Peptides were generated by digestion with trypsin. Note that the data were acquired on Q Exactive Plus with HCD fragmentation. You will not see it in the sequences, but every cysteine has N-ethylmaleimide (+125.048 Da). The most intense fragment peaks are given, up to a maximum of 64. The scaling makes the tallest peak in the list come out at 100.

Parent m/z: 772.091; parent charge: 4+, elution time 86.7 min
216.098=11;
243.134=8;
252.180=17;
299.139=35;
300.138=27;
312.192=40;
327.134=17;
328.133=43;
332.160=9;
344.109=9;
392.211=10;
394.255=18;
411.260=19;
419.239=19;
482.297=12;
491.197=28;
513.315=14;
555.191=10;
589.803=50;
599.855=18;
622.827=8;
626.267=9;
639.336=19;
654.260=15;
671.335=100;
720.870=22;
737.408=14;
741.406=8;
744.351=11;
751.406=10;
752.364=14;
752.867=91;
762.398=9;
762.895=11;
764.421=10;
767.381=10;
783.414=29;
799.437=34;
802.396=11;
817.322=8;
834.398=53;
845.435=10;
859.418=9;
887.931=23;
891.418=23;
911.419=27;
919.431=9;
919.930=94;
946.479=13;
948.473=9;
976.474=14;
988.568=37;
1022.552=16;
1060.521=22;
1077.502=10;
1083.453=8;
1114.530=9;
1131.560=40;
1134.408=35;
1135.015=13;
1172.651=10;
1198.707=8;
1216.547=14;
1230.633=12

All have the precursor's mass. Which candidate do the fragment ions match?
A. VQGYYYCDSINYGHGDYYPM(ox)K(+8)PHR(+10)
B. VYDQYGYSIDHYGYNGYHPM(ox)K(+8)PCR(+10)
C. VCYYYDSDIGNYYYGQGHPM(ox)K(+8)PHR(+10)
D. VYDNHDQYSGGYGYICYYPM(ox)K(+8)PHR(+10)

Candidate C, VCYYYDSDIGNYYYGQGHPM(ox)K(+8)PHR(+10). b and y ion matches: 2 for A, 0 for B, 17 for C and 2 for D.

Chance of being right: 99%
Peak identities:
419.239  y3 +PHR(+10)
799.437  y6 +PM(ox)K(+8)
589.803  y10++
671.335  y11++ +Y
752.867  y12++ +Y
834.398  y13++ +Y
891.418  y14++ +N
919.930  y15++ +G
976.474  y16++ +I
1077.502  y18++ +SD
1135.015  y19++ +D
1216.547  y20++ +Y
328.133  b2 +VC
491.197  b3 +Y
654.260  b4 +Y
817.322  b5 +Y
1134.408  b8 +DSD
639.336  y11-CH4SO++
720.870  y12-CH4SO++
744.351  y12-NH3++
802.396  y13-CH4SO++
859.418  y14-CH4SO++
887.931  y15-CH4SO++
911.419  y15-NH3++
300.138  a2
626.267  a4
299.139  internal YY-CO
327.134  internal YY
555.191  internal CYY